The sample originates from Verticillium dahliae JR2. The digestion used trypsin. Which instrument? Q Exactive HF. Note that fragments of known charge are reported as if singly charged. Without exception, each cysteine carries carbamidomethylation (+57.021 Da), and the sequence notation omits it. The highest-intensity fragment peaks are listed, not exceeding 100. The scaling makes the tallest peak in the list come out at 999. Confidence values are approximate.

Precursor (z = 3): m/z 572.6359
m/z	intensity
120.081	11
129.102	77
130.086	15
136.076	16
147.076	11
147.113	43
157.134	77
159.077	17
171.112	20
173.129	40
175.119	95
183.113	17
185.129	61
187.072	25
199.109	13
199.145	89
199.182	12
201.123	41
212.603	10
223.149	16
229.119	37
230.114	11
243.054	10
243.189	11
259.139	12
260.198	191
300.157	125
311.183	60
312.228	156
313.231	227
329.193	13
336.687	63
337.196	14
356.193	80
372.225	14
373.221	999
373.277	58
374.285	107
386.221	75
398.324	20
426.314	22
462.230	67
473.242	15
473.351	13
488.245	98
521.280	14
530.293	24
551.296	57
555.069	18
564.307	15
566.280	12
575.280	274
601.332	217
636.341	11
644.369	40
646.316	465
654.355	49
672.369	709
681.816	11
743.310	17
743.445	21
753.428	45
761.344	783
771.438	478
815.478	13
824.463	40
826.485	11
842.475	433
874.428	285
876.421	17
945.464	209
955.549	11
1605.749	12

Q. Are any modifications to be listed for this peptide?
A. None to report.

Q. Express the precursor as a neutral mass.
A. 1714.886 Da, found by subtracting 1.00728 from the m/z and multiplying the difference by 3.

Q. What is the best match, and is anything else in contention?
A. KATTAGAAVALDASDPTR
Est. probability: 99%

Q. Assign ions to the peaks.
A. 157.134: AL-CO internal, 159.077: AS internal, 171.112: AV internal, 175.119: y1+, 183.113: b2-NH3+, 185.129: AL internal, 187.072: DA internal, 199.109: PT internal, 201.123: LD-CO internal, 229.119: LD internal, 230.114: TAG internal, 259.139: y2-NH3+, 300.157: ALD internal, 336.687: b8++, 356.193: y3-NH3+, 373.221: y3+, 386.221: b9++, 488.245: y4+, 530.293: b6+, 575.280: y5+, 601.332: b7+, 644.369: a8+, 646.316: y6+, 654.355: b8-H2O+, 672.369: b8+, 743.445: a9+, 753.428: b9-H2O+, 761.344: y7+, 771.438: b9+, 824.463: b10-H2O+, 842.475: b10+, 874.428: y8+, 945.464: y9+

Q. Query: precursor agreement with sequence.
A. The expected m/z is 572.6356, making the error +0.5 ppm.

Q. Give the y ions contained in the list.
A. y1, y3, y4, y5, y6, y7, y8 and y9.

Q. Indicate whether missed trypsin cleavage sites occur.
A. The enzyme failed to cut after K1, giving a count of 1.